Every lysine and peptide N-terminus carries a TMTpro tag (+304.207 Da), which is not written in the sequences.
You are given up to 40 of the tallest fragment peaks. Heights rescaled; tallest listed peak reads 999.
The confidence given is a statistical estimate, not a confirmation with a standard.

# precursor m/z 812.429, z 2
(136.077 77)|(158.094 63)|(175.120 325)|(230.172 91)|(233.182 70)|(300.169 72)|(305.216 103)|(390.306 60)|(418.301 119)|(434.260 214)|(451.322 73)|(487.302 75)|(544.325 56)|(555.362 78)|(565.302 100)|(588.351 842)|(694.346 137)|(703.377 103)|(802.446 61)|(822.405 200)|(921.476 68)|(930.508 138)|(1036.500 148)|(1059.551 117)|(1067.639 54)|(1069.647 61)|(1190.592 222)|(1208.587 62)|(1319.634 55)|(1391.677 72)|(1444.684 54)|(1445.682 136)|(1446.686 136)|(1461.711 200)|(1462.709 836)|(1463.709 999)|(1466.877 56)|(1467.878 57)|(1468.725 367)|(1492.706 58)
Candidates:
1. EMEQVDTAVAAR: 0.99
Formula: C61[13C]7H115N17[15N]2O24S; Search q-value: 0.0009; From protein: Small G protein signaling modulator 2 (Sgsm2, Q80U12); Order not shown by the fragments: V9-A11
Assignments: y1-NH3 = 158.09, y1 = 175.12, y3-NH3 = 300.17, cleaved tag = 305.22, b1 = 434.26, y5 = 487.30, b2 = 565.30, y6 = 588.35, b3 = 694.35, y7 = 703.38, y8 = 802.45, b4 = 822.41, b5 = 921.48, y9 = 930.51, b6 = 1036.50, y10 = 1059.55, y11 = 1190.59, b8 = 1208.59

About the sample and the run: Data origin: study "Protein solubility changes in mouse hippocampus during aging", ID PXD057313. Source species: Mus musculus. Conditions of this sample: run type: fraction series; material: hippocampus; fraction: 14. Cleavage enzyme: trypsin. Recorded with HCD fragmentation (instrument: Orbitrap Exploris 480).